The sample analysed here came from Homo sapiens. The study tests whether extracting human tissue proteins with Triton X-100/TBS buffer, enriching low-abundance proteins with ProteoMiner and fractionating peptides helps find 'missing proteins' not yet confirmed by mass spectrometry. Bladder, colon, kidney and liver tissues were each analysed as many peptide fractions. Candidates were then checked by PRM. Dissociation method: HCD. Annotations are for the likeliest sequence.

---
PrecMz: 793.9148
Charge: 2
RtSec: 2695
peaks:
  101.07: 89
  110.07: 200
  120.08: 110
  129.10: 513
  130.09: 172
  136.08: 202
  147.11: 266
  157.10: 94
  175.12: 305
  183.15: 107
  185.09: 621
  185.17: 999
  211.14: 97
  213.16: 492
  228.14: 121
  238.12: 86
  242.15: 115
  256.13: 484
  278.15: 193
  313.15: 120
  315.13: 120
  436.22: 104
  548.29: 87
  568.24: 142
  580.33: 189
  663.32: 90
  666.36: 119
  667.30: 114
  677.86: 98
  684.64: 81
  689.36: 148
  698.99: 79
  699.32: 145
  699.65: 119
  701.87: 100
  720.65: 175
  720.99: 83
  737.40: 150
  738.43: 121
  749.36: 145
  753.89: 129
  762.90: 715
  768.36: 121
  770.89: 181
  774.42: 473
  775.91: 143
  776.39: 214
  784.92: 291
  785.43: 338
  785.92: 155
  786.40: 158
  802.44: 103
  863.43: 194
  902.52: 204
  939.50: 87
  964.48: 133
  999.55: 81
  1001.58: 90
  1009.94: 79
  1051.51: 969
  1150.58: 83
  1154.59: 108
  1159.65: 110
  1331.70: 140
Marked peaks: y1 147.11 | y2 278.15 | y4 436.22 | y7 774.42 | y8 902.52 | y9 1001.58 | y11 1159.65 | y11²⁺ 580.33 | y13 1331.70 | y13²⁺ 666.36 | y14²⁺ 701.87 | y15²⁺ 737.40 | b2 185.09 | b3 256.13 | b4 313.15 | y1-H2O 129.10 | y1-NH3 130.09 | b3-H2O 238.12 | b7-H2O 568.24 | b8-H2O 667.30 | a2 157.10 | a3 228.14 | int AAGD 315.13 | Imm-Q 101.07
Rank 1: (+42.01)-AAAGDGTVKPLQSAMK 99%
Formula: C67H115N19O23S
Theoretical neutral mass: 1585.8134 Da
Mass error: +1.0 ppm
Explained intensity: 37%
Cleavages seen: 11 of 15
Protein match: VPS9 domain-containing protein 1 (VPS9D1, Q9Y2B5)
Location: 3-18
Order not shown by the fragments: G6-T7, P10-Q12, S13-A14
Probable co-eluting peptide: YASINTHLGIEQSR (2+), giving y1 175.12 | y6 689.36 | y7 802.44 | y8 939.50 | y10 1154.59